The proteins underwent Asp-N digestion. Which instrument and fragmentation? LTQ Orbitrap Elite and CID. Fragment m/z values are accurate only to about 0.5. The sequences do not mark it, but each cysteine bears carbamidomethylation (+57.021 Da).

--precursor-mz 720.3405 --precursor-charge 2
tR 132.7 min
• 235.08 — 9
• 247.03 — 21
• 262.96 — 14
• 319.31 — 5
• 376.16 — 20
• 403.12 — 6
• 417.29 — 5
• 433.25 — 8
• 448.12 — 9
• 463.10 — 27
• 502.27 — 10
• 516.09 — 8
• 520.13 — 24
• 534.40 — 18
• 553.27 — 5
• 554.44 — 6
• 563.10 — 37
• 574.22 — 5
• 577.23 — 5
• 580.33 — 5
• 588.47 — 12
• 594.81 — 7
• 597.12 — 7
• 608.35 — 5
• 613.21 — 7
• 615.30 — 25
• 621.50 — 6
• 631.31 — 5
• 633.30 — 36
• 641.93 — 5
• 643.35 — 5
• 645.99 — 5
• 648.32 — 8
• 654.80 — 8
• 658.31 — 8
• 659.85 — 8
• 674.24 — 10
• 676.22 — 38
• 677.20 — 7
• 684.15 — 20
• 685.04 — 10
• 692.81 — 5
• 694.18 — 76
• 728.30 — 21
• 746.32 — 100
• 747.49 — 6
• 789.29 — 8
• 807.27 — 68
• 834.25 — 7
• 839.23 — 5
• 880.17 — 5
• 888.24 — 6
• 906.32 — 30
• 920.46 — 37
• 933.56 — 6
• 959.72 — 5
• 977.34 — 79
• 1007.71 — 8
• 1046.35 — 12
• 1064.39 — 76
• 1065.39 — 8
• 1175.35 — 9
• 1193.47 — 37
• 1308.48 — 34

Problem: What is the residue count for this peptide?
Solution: The peptide is 13 residues long.

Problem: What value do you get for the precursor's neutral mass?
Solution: Subtract 1.00728 from the m/z and multiply the result by 2: 1438.666 Da.

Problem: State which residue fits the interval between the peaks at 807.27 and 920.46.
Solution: Peak-to-peak difference 113.19; matches leucine or isoleucine (L/I), residue mass 113.08.

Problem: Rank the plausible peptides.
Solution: DFIGSLLCASEDL
Conf.: very strong

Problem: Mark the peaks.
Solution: {"y2": 247.03, "y4": 463.10, "y6": 694.18, "y7": 807.27, "y8": 920.46, "y10": 1064.39, "b2": 262.96, "b4": 433.25, "b5": 520.13, "b6": 633.30, "b7": 746.32, "b8": 906.32, "b9": 977.34, "b11": 1193.47, "b12": 1308.48, "y5-H2O": 516.09, "y7-H2O": 789.29, "b5-H2O": 502.27, "b6-H2O": 615.30, "b7-H2O": 728.30, "b8-H2O": 888.24, "a2": 235.08, "y3 or b3": 376.16, "y10-H2O or b10-H2O": 1046.35, "b7+i": 747.49, "y10+i": 1065.39}

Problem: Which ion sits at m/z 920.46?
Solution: The annotation at m/z 920.46 is y8, which stands for the last 8 residues (LLCASEDL), charge 1+.

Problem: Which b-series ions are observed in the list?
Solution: b2, b4, b5, b6, b7, b8, b9, b11 and b12.

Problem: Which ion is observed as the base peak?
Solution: m/z 746.32: b7, the first 7 residues (DFIGSLL), charge 1+.